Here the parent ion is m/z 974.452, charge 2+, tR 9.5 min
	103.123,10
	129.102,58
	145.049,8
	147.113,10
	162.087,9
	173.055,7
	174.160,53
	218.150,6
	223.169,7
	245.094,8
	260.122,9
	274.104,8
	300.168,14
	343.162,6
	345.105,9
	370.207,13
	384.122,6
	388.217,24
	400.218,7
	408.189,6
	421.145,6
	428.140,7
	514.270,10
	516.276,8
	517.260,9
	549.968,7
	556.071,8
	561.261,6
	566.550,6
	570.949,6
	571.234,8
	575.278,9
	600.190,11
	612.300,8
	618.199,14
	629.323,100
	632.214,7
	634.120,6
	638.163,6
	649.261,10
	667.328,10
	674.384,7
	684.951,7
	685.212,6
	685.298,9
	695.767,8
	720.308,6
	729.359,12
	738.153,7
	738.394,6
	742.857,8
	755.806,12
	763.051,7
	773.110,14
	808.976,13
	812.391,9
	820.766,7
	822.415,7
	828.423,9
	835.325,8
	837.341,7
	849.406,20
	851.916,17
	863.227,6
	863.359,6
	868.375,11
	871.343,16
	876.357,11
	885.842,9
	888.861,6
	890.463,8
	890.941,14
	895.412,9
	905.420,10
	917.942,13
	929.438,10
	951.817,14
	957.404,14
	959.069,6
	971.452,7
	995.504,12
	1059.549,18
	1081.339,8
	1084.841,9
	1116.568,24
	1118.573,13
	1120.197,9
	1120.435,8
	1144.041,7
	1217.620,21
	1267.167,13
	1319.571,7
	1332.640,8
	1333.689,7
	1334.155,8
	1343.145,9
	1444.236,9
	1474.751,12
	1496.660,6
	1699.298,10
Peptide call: GDDGESGLTGPIGYP[Oxidation]GAP[Oxidation]GAK
Estimated confidence: moderate, 75%
Next best: something unlisted [very weak, 25%]
Measured neutral mass: 1946.889 Da
Peak identities:
147.113 → y1 +K
218.150 → y2 +A
388.217 → y4 +P[Oxidation]G
516.276 → y6 +GA
629.323 → y7 +P[Oxidation]
849.406 → y9 +GY
1059.549 → y11 +PI
1116.568 → y12 +G
1217.620 → y13 +T
1474.751 → y16 +SGL
173.055 → b2 +GD
345.105 → b4 +DG
618.199 → b7 +ESG
1319.571 → b14
129.102 → y1-18
370.207 → y4-18
612.300 → y7-17
729.359 → y16-17(2+)
600.190 → b7-18
871.343 → b10-18
274.104 → GES internal

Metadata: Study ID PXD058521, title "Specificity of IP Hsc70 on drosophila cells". Origin (species): Drosophila melanogaster. Conditions of this sample: material: cells. enzyme=trypsin. MS instrument: Q Exactive HF | fragmentation: HCD.